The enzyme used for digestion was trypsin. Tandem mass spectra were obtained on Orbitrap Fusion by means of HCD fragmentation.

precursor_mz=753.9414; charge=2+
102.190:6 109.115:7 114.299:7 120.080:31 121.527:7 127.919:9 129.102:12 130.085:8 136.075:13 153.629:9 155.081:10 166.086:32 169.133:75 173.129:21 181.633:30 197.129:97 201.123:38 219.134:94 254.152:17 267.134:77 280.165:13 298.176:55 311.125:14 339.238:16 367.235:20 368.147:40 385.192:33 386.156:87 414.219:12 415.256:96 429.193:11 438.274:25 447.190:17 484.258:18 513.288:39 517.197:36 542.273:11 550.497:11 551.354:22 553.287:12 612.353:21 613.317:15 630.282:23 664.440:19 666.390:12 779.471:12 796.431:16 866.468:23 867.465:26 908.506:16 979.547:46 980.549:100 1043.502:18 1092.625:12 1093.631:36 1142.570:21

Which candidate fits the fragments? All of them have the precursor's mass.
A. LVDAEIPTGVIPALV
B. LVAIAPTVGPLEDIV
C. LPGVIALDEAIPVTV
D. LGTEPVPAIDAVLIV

C: LPGVIALDEAIPVTV.

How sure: near certain
Assignments:
201.123 → y2-H2O
219.134 → y2
254.152 → internal PGV
280.165 → internal PVT-H2O
298.176 → internal PVT
339.238 → a4
367.235 → b4
415.256 → y4
438.274 → internal PGVIA
551.354 → b6
664.440 → b7
779.471 → b8
908.506 → b9
979.547 → b10
1092.625 → b11